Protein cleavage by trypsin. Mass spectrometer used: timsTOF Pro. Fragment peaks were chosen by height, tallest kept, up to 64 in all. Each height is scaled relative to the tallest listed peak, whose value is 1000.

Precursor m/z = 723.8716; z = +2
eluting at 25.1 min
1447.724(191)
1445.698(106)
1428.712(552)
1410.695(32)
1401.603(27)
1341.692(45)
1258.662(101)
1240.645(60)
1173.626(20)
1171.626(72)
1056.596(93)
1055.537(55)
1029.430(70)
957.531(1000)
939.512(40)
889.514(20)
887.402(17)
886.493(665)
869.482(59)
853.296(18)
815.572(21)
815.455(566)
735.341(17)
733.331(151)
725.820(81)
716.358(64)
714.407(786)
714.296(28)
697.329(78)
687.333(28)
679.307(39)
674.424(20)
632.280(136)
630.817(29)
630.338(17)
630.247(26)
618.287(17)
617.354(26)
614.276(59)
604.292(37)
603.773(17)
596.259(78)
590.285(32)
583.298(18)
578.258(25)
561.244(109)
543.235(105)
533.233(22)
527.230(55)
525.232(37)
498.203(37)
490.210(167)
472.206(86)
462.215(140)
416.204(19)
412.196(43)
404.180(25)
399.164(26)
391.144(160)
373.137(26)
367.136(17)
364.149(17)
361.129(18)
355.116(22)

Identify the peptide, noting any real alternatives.
STSDVAATPEILSR - high, 99%

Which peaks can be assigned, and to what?
- 373.137: b4-H2O
- 391.144: b4
- 462.215: a5
- 472.206: b5-H2O
- 490.210: b5
- 543.235: b6-H2O
- 561.244: b6
- 604.292: a7
- 614.276: b7-H2O
- 617.354: y5
- 632.280: b7
- 714.407: y6
- 733.331: b8
- 815.455: y7
- 886.493: y8
- 939.512: y9-H2O
- 957.531: y9
- 1056.596: y10
- 1171.626: y11
- 1240.645: y12-H2O
- 1258.662: y12
- 1341.692: y13-H2O